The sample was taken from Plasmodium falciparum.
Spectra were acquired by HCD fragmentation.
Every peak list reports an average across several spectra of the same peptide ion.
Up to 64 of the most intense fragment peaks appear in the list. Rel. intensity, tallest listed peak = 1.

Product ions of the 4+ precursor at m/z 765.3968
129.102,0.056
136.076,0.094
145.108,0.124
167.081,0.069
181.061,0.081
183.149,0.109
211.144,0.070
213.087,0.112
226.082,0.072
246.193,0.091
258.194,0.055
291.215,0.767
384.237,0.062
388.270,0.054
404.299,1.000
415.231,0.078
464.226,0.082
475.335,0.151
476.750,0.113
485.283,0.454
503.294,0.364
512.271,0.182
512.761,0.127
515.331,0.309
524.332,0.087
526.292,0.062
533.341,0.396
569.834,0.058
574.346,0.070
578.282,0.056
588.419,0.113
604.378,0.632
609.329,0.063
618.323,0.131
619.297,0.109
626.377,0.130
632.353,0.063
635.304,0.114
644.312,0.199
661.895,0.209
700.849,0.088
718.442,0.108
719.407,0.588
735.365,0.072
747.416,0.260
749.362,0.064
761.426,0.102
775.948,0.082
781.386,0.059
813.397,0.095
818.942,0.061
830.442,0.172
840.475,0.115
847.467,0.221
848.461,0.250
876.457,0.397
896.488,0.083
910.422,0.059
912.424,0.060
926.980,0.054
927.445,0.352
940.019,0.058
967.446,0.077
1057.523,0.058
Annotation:
imm. Y 136.076
cleaved tag 145.108
int. PD 213.087
b1 258.194
y1 291.215
y2 404.299
y6-H2O++ 415.231
b4-H2O 485.283
b4 503.294
y3-H2O 515.331
y3 533.341
y4 604.378
y5 719.407
b6 747.416
int. PDLYK(itraq4) 761.426
b12++ 818.942
y6-NH3 830.442
y6 847.467
a7 848.461
b7 876.457
b14++ 926.980
First choice: (itraq4)-ITSGPFEPDLYK(itraq4)SEMEVQDAELK(itraq4)
Confidence in the match: confident
Other contenders: none in contention
Monoisotopic mass: 3057.5582 Da; Intensity explained: 61%; Bond coverage: 12 of 22; Order not fixed by the main ion series: T2-G4, P5-F6, P8-K12, S13-E14, M15-V17